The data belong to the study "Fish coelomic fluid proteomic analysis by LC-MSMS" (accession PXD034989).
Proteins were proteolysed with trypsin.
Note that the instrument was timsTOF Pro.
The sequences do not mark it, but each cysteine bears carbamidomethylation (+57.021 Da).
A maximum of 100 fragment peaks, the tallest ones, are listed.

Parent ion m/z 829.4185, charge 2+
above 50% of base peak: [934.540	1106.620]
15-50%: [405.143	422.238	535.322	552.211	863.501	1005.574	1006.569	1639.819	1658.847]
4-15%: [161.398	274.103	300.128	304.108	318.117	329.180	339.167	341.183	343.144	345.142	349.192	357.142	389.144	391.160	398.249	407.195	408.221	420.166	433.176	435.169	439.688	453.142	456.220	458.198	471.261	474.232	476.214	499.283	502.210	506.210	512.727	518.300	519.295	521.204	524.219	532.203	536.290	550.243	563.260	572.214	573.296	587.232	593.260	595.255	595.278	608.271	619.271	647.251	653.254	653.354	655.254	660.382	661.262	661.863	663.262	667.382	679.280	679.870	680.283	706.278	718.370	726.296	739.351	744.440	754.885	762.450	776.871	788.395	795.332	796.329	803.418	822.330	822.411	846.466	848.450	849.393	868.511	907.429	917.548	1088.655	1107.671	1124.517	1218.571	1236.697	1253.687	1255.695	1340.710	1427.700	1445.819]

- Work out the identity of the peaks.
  {"y3 +FQK": 422.238, "y4 +I": 535.322, "y6 +QV": 762.450, "y7 +T": 863.501, "y8 +A": 934.540, "y9 +A": 1005.574, "y10 +T": 1106.620, "y11 +F": 1253.687, "y12 +S": 1340.710, "b3 +MGE": 318.117, "b4 +S": 405.143, "b5 +F": 552.211, "b6 +T": 653.254, "b8 +AA": 795.332, "y4-NH3": 518.300, "y7-NH3": 846.466, "y12-H2O^2+": 661.863, "y14-H2O^2+": 754.885, "b7-H2O": 706.278, "b12-H2O": 1218.571, "a5": 524.219, "internal GES": 274.103, "internal TQV": 329.180, "b8 iso1": 796.329, "y9 iso1": 1006.569}

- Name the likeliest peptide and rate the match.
  MGESFTAATQVIFQK
Match confidence: 99%
Also possible: none

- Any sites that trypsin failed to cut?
  No site was missed.

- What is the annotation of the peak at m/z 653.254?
  The ion b6 accounts for m/z 653.254: the first 6 residues (MGESFT), charge 1+.

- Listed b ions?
  b3, b4, b5, b6 and b8.